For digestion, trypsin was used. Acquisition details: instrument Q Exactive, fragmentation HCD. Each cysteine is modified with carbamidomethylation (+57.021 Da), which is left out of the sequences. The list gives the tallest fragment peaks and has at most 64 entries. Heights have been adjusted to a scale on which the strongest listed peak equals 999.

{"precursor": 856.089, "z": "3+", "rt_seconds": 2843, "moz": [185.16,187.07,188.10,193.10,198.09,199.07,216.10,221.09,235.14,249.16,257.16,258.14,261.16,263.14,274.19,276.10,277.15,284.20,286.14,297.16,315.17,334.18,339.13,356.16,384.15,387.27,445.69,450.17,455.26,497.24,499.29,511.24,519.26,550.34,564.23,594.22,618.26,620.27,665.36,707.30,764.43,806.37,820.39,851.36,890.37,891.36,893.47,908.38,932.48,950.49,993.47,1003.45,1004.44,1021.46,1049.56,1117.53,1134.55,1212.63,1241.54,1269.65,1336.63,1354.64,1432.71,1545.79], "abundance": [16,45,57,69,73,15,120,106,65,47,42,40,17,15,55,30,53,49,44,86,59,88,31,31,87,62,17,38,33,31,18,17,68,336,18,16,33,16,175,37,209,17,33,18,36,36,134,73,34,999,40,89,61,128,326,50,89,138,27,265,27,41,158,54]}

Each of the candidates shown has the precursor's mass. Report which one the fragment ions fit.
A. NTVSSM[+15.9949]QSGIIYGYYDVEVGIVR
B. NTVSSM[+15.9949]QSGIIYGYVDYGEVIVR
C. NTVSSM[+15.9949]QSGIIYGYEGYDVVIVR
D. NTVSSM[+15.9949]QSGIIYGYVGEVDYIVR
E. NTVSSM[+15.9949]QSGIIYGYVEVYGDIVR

Candidate D: NTVSSM[+15.9949]QSGIIYGYVGEVDYIVR.

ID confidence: near certain
Peaks accounted for:
ion	m/z
internal GE	187.07
a2	188.10
internal YG-28	193.10
b2-18	198.09
b2-17	199.07
b2	216.10
internal YG	221.09
internal YV-28	235.14
internal IY-28	249.16
y2-17	257.16
internal SGI	258.14
internal YV	263.14
y2	274.19
internal M[+15.9949]Q	276.10
internal IY	277.15
internal GII	284.20
internal VGE	286.14
b3-18	297.16
b3	315.17
internal IYG	334.18
internal YGY	384.15
y3	387.27
internal SSM[+15.9949]Q	450.17
internal IYGY	497.24
y4	550.34
b6-18	618.26
y5	665.36
y6	764.43
b8	851.36
b9-18	890.37
b9-17	891.36
y7	893.47
b9	908.38
y8-18	932.48
y8	950.49
a10	993.47
b10-18	1003.45
b10-17	1004.44
b10	1021.46
y9	1049.56
b11-17	1117.53
b11	1134.55
y10	1212.63
y11	1269.65
b13-18	1336.63
b13	1354.64
y12	1432.71
y13	1545.79